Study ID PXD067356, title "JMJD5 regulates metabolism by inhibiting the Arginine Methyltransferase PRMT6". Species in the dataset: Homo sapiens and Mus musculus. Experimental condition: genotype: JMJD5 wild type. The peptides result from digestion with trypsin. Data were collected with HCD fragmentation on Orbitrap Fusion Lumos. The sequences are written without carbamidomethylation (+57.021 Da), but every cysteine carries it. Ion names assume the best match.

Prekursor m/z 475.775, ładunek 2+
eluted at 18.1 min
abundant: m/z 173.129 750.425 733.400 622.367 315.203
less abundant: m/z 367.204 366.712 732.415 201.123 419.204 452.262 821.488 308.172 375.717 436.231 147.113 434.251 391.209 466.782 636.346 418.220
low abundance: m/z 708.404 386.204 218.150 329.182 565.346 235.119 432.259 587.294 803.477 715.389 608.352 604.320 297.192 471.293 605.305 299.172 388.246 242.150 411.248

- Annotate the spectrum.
  y1 (147.113); a2 (173.129); b2 (201.123); y2 (218.150); int(HP) (235.119); int(IQ) (242.150); y3-18 (297.192); int(IQG) (299.172); int(GIH) (308.172); y3 (315.203); b3 (329.182); b7^2+ (367.204); y7^2+ (375.717); b4 (386.204); y8^2+ (432.259); y4-18 (434.251); int(QGIH) (436.231); y4 (452.262); y5 (565.346); a6 (608.352); y6 (622.367); b6 (636.346); b7-18 (715.389); b7 (733.400); y7 (750.425)

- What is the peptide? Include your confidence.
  {"SIQGIHPAK": 0.99}